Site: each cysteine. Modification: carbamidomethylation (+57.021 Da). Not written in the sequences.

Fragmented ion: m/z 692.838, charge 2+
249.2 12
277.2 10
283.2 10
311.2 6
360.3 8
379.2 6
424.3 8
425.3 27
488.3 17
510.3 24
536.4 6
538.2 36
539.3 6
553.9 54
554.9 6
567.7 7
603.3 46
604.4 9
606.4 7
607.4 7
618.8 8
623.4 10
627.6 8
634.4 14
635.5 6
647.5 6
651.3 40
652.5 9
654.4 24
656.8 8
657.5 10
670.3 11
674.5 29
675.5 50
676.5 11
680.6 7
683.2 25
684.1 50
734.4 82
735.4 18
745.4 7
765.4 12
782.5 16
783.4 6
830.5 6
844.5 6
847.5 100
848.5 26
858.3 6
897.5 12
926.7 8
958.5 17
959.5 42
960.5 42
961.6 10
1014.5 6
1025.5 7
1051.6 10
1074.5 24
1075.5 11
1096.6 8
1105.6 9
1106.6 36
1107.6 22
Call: YFNILMDQANR [very high, 99%]
Mods: none; Theoretical neutral mass: 1383.6605 Da; Matched intensity: 59%; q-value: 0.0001; Source protein: BAR domain-containing protein (A0A8W8KF63); Location: 99-109; Neutral mass: 1383.661 Da
Matched peaks: y3 at 360.3; y4 at 488.3; y5 at 603.3; y6 at 734.4; y7 at 847.5; y7++ at 424.3; y8 at 960.5; y9 at 1074.5; b2 at 311.2; b3 at 425.3; b5 at 651.3; b6 at 782.5; b7 at 897.5; b8 at 1025.5; b9 at 1096.6; y7-NH3 at 830.5; b5-NH3 at 634.4; b6-NH3 at 765.4; a2 at 283.2; a4 at 510.3; a5 at 623.4; b4 or y9++ at 538.2; p-H2O++ at 684.1; y5 iso1 at 604.4; b5-NH3 iso1 at 635.5; b5 iso1 at 652.5; y6 iso1 at 735.4; b6 iso1 at 783.4; y7 iso1 at 848.5; y8 iso1 at 961.6; y9 iso1 at 1075.5

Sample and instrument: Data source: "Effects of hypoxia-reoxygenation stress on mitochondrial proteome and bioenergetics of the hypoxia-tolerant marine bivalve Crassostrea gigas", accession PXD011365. The sample derives from Magallana gigas. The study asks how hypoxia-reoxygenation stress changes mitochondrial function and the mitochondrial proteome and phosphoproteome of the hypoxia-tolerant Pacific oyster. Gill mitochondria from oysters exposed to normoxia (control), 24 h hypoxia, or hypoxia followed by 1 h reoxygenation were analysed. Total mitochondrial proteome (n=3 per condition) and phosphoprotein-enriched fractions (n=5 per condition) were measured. Digestion of the proteins employed trypsin. These are CID spectra. MS2 resolution: low (0.5 m/z tolerance).